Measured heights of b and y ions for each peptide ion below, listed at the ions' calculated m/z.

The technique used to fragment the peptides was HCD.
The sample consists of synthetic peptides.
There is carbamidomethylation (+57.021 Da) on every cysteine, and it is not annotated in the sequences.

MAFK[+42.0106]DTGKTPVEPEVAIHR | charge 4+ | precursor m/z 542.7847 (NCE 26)
175.119 8 "y1"
203.085 22 "b2"
248.653 7 "y4^2+"
298.187 9 "y5^2+"
312.178 8 "y2"
382.880 44 "y10^3+"
411.235 54 "y7^2+"
416.563 8 "y11^3+"
425.262 14 "y3"
461.229 19 "b8^2+"
475.756 10 "y8^2+"
496.299 26 "y4"
511.752 20 "b9^2+"
525.291 8 "y9^2+"
573.817 100 "y10^2+"
595.367 21 "y5"
609.813 9 "b11^2+"
624.341 36 "y11^2+"
656.018 21 "y17^3+"
665.340 4 "b18^3+"
679.697 27 "y18^3+"
724.410 4 "y6"
821.463 74 "y7"
921.450 19 "b8"
950.505 18 "y8"
1022.498 17 "b9"

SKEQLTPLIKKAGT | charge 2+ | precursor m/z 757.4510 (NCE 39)
120.066 8 "y1"
177.087 5 "y2"
216.134 100 "b2"
345.177 71 "b3"
376.219 85 "y4"
414.271 5 "y8^2+"
473.235 17 "b4"
504.314 77 "y5"
586.320 9 "b5"
617.398 19 "y6"
687.367 9 "b6"
730.482 3 "y7"
827.535 37 "y8"
897.504 5 "b8"
928.583 10 "y9"
1010.588 4 "b9"
1041.667 4 "y10"

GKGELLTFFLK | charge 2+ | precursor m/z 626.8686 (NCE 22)
147.113 15 "y1"
186.124 72 "b2"
243.145 3 "b3"
260.197 9 "y2"
372.188 19 "b4"
407.265 8 "y3"
485.272 18 "b5"
497.274 1 "b9^2+"
553.816 1 "b10^2+"
554.334 10 "y4"
598.356 30 "b6"
655.381 26 "y5"
699.404 7 "b7"
768.465 27 "y6"
846.472 6 "b8"
881.549 26 "y7"
993.540 11 "b9"
1010.592 12 "y8"
1067.614 100 "y9"
1106.625 18 "b10"

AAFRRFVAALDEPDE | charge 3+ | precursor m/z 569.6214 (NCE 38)
143.081 2 "b2"
148.060 21 "y1"
263.087 6 "y2"
301.680 2 "b5^2+"
360.140 14 "y3"
424.748 1 "b7^2+"
460.267 3 "b8^2+"
495.785 11 "b9^2+"
552.327 7 "b10^2+"
609.841 100 "b11^2+"
674.362 18 "b12^2+"
780.402 6 "b14^2+"

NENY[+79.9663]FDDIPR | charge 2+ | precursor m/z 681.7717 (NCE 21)
175.119 10 "y1"
244.093 48 "b2"
272.172 100 "y2"
358.136 6 "b3"
385.256 23 "y3"
500.283 14 "y4"
560.229 29 "y8^2+"
601.165 27 "b4"
615.310 20 "y5"
624.750 21 "y9^2+"
748.234 6 "b5"
762.378 45 "y6"
863.261 7 "b6"
978.288 14 "b7"
1005.408 27 "y7"
1091.372 27 "b8"
1119.451 68 "y8"

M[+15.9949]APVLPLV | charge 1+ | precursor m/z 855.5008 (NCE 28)
219.080 13 "b2"
231.170 1 "y2"
316.133 5 "b3"
328.223 41 "y3"
415.201 67 "b4"
441.307 19 "y4"
528.285 100 "b5"
625.338 5 "b6"
637.428 24 "y6"
738.422 5 "b7"

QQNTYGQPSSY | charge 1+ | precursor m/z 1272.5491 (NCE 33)
182.081 9 "y1"
257.124 26 "b2"
269.113 16 "y2"
356.145 6 "y3"
371.167 15 "b3"
453.198 100 "y4"
472.215 15 "b4"
581.257 9 "y5"
635.278 8 "b5"
692.300 14 "b6"
820.358 5 "b7"

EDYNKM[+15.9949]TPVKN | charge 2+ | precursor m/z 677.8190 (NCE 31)
245.077 19 "b2"
261.156 100 "y2"
457.277 38 "y4"
555.784 48 "y9^2+"
558.325 17 "y5"
611.792 21 "b10^2+"
613.298 18 "y10^2+"
705.360 18 "y6"
898.361 29 "b7"
947.498 24 "y8"
1094.482 26 "b9"

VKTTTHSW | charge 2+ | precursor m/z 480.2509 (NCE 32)
205.097 23 "y1"
228.171 33 "b2"
292.129 35 "y2"
429.188 30 "y3"
430.717 27 "y7^2+"
530.236 15 "y4"
631.283 24 "y5"
732.331 100 "y6"
755.405 7 "b7"
860.426 20 "y7"

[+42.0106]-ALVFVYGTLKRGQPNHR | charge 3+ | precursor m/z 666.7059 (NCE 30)
175.119 6 "y1"
227.139 34 "b2"
326.207 26 "b3"
473.276 11 "b4"
496.778 1 "y8^2+"
523.274 2 "y4"
553.320 1 "y9^2+"
572.344 3 "b5"
603.844 3 "y10^2+"
632.355 22 "y11^2+"
708.354 1 "y6"
713.887 48 "y12^2+"
763.421 40 "y13^2+"
836.955 100 "y14^2+"
886.489 21 "y15^2+"
943.031 2 "y16^2+"

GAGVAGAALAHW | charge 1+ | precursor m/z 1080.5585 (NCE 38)
129.066 8 "b2"
186.087 17 "b3"
205.097 7 "y1"
285.156 15 "b4"
342.156 100 "y2"
356.193 15 "b5"
413.193 19 "y3"
484.251 12 "b7"
526.277 7 "y4"
555.289 14 "b8"
597.314 6 "y5"
668.373 5 "b9"
725.373 2 "y7"
739.410 1 "b10"
796.410 1 "y8"
876.469 3 "b11"

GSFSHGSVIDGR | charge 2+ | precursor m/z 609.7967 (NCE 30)
145.061 2 "b2"
175.119 13 "y1"
232.140 81 "y2"
292.129 3 "b3"
347.167 10 "y3"
379.161 5 "b4"
420.720 56 "y8^2+"
460.251 7 "y4"
464.236 29 "y9^2+"
516.220 16 "b5"
537.770 20 "y10^2+"
559.320 8 "y5"
573.242 7 "b6"
581.286 12 "y11^2+"
646.352 19 "y6"
660.274 7 "b7"
703.373 100 "y7"
759.342 6 "b8"
840.432 31 "y8"
872.426 6 "b9"
927.464 17 "y9"
987.453 26 "b10"

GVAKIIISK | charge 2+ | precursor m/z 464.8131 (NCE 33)
147.113 54 "y1"
157.097 69 "b2"
228.134 10 "b3"
234.145 100 "y2"
347.229 45 "y3"
351.250 17 "y6^2+"
356.229 17 "b4"
386.768 50 "y7^2+"
436.302 9 "y8^2+"
460.313 45 "y4"
469.313 55 "b5"
573.397 83 "y5"
582.397 71 "b6"
695.481 24 "b7"
701.492 45 "y6"
772.529 100 "y7"
782.513 6 "b8"